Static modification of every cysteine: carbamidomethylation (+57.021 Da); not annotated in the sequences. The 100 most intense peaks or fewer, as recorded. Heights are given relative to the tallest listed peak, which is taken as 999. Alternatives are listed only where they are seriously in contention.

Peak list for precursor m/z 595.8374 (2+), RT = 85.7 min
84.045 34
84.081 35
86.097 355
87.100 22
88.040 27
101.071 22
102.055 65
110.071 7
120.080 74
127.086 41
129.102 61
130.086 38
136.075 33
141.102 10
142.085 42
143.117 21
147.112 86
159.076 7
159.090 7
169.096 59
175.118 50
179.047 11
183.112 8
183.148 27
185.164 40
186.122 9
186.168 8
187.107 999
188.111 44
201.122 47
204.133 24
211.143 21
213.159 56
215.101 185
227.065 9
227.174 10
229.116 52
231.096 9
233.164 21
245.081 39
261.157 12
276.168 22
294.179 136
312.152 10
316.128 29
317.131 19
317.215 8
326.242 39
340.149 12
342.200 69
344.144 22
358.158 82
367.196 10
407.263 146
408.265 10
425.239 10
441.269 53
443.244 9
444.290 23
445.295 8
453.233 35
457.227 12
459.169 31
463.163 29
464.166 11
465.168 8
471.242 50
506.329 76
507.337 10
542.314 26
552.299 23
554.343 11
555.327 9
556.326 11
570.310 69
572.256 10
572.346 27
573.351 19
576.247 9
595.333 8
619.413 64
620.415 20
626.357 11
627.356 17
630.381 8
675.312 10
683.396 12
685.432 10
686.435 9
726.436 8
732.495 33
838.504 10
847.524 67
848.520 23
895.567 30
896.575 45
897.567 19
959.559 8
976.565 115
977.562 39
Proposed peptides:
  DVEDILVLFK (prob. 99%)
Mods: none
Chemical formula: C56H91N11O17
Calculated monoisotopic mass: 1189.6594 Da
Share of listed intensity explained: 76%
Bond coverage: 8 of 9
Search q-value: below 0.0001
Protein: Uncharacterized protein (PHATRDRAFT_4014, B7GB46)
Residues: 150-159
Precursor neutral mass: 1189.660 Da
Stretches of unproven order: D1-V2
Fragment annotation: 84.045 imm. E-H2O, 84.081 imm. K-NH3, 86.097 imm. L/I, 87.100 imm. L/I isotope, 88.040 a1, 102.055 imm. E, 120.080 imm. F, 129.102 y1-H2O, 130.086 y1-NH3, 147.112 y1, 185.164 int(LV-CO), 186.168 int(LV-CO) isotope, 187.107 a2, 188.111 a2 isotope, 201.122 int(VE-CO), 213.159 int(LV), 215.101 b2, 227.174 int(IL), 229.116 int(VE), 233.164 int(LF-CO), 261.157 int(LF), 276.168 y2-H2O, 294.179 y2, 326.242 int(ILV), 340.149 int(EDI-H2O), 342.200 int(DIL), 344.144 b3, 358.158 int(EDI), 407.263 y3, 408.265 y3 isotope, 441.269 int(DILV), 457.227 int(VEDI), 459.169 b4, 471.242 int(EDIL), 506.329 y4, 572.256 b5, 619.413 y5, 620.415 y5 isotope, 732.495 y6, 847.524 y7, 848.520 y7 isotope, 976.565 y8, 977.562 y8 isotope

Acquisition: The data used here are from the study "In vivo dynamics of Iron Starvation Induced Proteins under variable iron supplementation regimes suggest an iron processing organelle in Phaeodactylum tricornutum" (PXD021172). Sample origin: Phaeodactylum tricornutum. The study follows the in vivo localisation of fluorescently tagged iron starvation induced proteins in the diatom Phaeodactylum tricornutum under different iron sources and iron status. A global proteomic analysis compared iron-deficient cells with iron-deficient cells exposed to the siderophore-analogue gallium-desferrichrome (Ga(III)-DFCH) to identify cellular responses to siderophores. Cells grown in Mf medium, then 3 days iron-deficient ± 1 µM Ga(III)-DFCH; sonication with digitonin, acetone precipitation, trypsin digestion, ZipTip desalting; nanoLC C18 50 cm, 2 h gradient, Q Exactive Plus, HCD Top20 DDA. Recorded for this sample: material: cells. Proteins were subjected to digestion with trypsin. Data were collected on Q Exactive Plus.